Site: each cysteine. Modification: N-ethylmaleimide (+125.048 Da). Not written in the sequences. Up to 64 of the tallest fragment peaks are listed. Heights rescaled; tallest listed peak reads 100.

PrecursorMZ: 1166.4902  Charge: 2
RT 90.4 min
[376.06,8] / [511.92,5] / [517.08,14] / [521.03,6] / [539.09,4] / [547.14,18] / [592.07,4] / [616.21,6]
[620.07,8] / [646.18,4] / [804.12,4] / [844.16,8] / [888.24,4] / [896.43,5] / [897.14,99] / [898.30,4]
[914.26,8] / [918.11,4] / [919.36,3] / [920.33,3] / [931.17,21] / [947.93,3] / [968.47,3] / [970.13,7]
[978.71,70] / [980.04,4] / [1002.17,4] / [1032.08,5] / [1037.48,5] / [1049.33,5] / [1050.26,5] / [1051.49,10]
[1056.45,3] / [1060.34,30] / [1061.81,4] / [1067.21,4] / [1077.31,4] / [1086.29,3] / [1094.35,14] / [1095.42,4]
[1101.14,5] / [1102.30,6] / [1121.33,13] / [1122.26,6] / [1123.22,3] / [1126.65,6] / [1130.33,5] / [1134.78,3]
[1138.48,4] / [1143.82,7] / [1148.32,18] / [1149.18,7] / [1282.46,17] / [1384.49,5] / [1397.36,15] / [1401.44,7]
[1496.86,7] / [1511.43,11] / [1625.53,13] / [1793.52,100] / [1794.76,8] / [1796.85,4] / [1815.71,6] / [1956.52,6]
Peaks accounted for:
ion	m/z
y(4)+	517.08
y(5)+	616.21
y(6)+	844.16
y(7)+	931.17
y(8)+	1094.35
y(10)+	1282.46
y(11)+	1397.36
y(12)+	1511.43
y(13)+	1625.53
y(15)+	1793.52
y(15)++	897.14
y(16)+	1956.52
y(16)++	978.71
y(17)++	1060.34
b(3)+	376.06
b(4)+	539.09
b(9)+	1050.26
b(12)+	1401.44
b(15)+	1815.71
y(7)-NH3+	914.26
y(8)-NH3+	1077.31
y(15)-H2O++	888.24
y(17)-H2O++	1051.49
b(4)-H2O+	521.03
b(12)-NH3+	1384.49
y(8)+ iso1	1095.42
Match: LVYYPANNDGMYSCVGCGR (confidence 99%)
Theoretical neutral mass: 2330.9759 Da | Intensity explained: 70% | Bond coverage: 12 of 18 | Observed mass: 2330.966 Da | Stretches of unproven order: L1-V2, P5-A6, G10-M11, G16-R19

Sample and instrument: The peptides result from digestion with trypsin. Measured on Orbitrap Fusion Lumos (CID). Low-resolution MS/MS; allow 0.5 m/z on fragment masses.